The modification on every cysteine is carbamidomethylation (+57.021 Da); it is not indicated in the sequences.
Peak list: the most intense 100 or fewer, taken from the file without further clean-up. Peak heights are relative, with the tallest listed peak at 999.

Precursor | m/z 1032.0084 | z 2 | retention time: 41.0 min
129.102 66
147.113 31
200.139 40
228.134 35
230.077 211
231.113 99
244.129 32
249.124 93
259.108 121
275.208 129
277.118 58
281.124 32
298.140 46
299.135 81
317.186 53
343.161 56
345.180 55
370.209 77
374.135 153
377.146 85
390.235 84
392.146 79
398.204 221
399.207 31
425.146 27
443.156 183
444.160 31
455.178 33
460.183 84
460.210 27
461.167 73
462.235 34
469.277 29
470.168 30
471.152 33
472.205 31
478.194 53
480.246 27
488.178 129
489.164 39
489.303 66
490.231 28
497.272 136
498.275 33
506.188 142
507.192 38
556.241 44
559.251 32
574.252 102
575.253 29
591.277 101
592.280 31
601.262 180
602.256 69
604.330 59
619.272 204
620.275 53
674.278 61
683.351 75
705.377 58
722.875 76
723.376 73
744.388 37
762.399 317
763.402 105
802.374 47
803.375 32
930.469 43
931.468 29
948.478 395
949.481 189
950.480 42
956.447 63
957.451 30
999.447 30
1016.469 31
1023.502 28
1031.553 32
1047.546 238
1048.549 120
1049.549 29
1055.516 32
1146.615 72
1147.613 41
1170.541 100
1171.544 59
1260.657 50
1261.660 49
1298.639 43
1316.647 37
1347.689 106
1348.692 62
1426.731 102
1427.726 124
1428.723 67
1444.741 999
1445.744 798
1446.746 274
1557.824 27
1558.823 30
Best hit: EFDNLPSNVVWGTDVDKK (confident, 99%)
Backbone bonds with an ion: 16 of 17
Fragment annotation: y1-H2O at 129.102; y1 at 147.113; NL-CO internal at 200.139; NL internal at 228.134; DN internal at 230.077; DK internal at 244.129; a2 at 249.124; b2-H2O at 259.108; y2 at 275.208; b2 at 277.118; PSN-H2O internal at 281.124; PSN internal at 299.135; DNL internal at 343.161; b3-H2O at 374.135; FDN internal at 377.146; y3 at 390.235; b3 at 392.146; PSNV internal at 398.204; PSNV internal iso1 at 399.207; WGTD internal at 460.183; a4 at 478.194; b4-H2O at 488.178; b4-NH3 at 489.164; y4 at 489.303; FDNL internal at 490.231; PSNVV internal at 497.272; PSNVV internal iso1 at 498.275; b4 at 506.188; b4 iso1 at 507.192; a5 at 591.277; a5 iso1 at 592.280; b5-H2O at 601.262; y5 at 604.330; b5 at 619.272; b5 iso1 at 620.275; PSNVVW internal at 683.351; y6 at 705.377; y13++ at 722.875; y13++ iso1 at 723.376; y7-H2O at 744.388; y7 at 762.399; y7 iso1 at 763.402; y8-H2O at 930.469; y8-H2O iso1 at 931.468; y8 at 948.478; y8 iso1 at 949.481; y8 iso2 at 950.480; b9-NH3 at 999.447; b9 at 1016.469; parent-NH3++ at 1023.502; y9 at 1047.546; y9 iso1 at 1048.549; y9 iso2 at 1049.549; y10 at 1146.615; y10 iso1 at 1147.613; y11 at 1260.657; y11 iso1 at 1261.660; y12 at 1347.689; y12 iso1 at 1348.692; y13-H2O at 1426.731; y13-NH3 at 1427.726; y13-NH3 iso1 at 1428.723; y13 at 1444.741; y13 iso1 at 1445.744; y13 iso2 at 1446.746; y14 at 1557.824; y14 iso1 at 1558.823

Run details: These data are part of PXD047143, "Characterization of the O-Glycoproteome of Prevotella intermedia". Species: Prevotella intermedia ATCC 25611 = DSM 20706. Sample details: strain: ATCC 25611. Digestion of the proteins employed trypsin. For these measurements the instrument was Orbitrap Fusion Lumos.